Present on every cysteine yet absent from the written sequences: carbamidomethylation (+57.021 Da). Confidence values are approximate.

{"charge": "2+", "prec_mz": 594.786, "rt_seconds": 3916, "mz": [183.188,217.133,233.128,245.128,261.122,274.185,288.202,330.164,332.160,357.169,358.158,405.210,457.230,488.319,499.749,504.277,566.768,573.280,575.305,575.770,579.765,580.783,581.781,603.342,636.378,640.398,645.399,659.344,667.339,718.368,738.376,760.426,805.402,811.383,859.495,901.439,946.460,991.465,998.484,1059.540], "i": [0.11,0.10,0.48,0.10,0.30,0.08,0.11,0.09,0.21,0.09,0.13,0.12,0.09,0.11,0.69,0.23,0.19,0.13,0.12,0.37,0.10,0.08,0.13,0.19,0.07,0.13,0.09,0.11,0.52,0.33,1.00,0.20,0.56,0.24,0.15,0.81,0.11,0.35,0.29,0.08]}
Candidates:
- (+43.01)-FPYAYVTER (confidence 0.99)
Modifications: carbamylation on the N-terminus; Formula: C56H77N13O16; Calculated monoisotopic mass: 1187.5611 Da; Measured neutral mass: 1187.557 Da; Residues whose order the peaks leave open: T7-R9
Annotation: 405.210 y3 | 504.277 y4 | 667.339 y5 | 738.376 y6 | 901.439 y7 | 998.484 y8 | 499.749 y8²⁺ | 330.164 int. VTE | 332.160 int. PYA

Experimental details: The biological source of the sample is Homo sapiens. The sample: strain: BT-474; material: cultured breast cancer cells; extract: full proteome, hydrophilic strong anion exchange fractionation; fraction: 17. The digest was prepared with trypsin. Fragmented using HCD.